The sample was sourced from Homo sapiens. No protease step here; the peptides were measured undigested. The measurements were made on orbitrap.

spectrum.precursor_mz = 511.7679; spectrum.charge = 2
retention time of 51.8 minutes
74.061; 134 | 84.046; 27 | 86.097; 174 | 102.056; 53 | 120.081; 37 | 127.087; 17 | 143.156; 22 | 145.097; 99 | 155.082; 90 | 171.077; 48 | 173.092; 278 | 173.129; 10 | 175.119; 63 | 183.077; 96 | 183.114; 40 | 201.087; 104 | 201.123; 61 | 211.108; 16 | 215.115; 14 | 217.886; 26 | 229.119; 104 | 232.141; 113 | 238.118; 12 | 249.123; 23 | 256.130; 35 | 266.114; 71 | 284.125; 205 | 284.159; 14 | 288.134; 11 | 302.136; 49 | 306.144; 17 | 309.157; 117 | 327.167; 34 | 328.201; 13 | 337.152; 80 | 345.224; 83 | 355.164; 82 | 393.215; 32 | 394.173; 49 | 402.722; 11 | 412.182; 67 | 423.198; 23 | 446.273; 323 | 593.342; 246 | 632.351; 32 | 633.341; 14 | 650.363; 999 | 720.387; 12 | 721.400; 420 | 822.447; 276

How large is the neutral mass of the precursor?
1021.521 Da, the result of (m/z minus 1.00728) times 2.

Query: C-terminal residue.
Arginine, symbol R.

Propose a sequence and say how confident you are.
1. EATAGFTIGR	99%

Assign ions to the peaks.
T immonium 74.061
E-H2O immonium 84.046
L/I immonium 86.097
a1+ 102.056
F immonium 120.081
a2+ 173.092
y1+ 175.119
b2-H2O+ 183.077
b2+ 201.087
y2-NH3+ 215.115
y2+ 232.141
int FT 249.123
b3-H2O+ 284.125
int GFT-H2O 288.134
b3+ 302.136
int GFT 306.144
y3-NH3+ 328.201
y3+ 345.224
b4-H2O+ 355.164
y8-H2O++ 402.722
b5-H2O+ 412.182
y4+ 446.273
y5+ 593.342
y6-H2O+ 632.351
y6-NH3+ 633.341
y6+ 650.363
y7+ 721.400
y8+ 822.447

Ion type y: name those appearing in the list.
y1, y2, y3, y4, y5, y6, y7 and y8.

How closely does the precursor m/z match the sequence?
From the calculated m/z, 511.7669, an error of +1.9 ppm follows.